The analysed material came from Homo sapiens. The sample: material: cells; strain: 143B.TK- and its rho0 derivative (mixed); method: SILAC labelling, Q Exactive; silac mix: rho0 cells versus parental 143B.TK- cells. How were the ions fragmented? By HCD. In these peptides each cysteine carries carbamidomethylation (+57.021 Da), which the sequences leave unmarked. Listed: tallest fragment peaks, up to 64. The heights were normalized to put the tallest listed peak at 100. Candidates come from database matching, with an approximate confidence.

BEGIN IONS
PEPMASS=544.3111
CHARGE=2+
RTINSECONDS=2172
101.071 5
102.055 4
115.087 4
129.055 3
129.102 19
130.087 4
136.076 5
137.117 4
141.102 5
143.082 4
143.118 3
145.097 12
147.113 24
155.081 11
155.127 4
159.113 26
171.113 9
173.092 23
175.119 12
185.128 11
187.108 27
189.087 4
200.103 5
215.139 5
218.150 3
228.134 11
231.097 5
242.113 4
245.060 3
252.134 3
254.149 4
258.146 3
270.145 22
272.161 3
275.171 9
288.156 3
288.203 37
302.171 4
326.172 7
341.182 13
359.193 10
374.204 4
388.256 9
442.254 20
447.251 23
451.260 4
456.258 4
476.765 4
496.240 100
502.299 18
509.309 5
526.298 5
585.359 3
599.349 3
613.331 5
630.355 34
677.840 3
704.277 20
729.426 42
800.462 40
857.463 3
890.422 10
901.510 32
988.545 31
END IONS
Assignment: VSTAVQNLQK [0.99]
Molecular formula: C46H82N14O16
Calculated monoisotopic mass: 1086.6033 Da
Share of listed intensity explained: 60%
From protein: Vacuolar protein sorting-associated protein VTA1 homolog (VTA1, Q9NP79)
Position in protein: 288-297
Protein's organism: Homo sapiens
Order not fixed by the main ion series: none
Identified fragments:
imm(Q) 101.071
y1-H2O 129.102
y1-NH3 130.087
internal-AV-CO 143.118
internal-TA-CO 145.097
y1 147.113
internal-TA-H2O 155.081
a2 159.113
internal-AV 171.113
internal-TA 173.092
b2 187.108
internal-ST 189.087
internal-VQ 228.134
internal-TAV-H2O 254.149
y2-NH3 258.146
b3-H2O 270.145
internal-TAV 272.161
y2 275.171
b3 288.156
b4-H2O 341.182
b4 359.193
y3 388.256
y8-H2O++ 442.254
y8++ 451.260
y4 502.299
y5-NH3 613.331
y5 630.355
y6 729.426
y7 800.462
y8 901.510
y9 988.545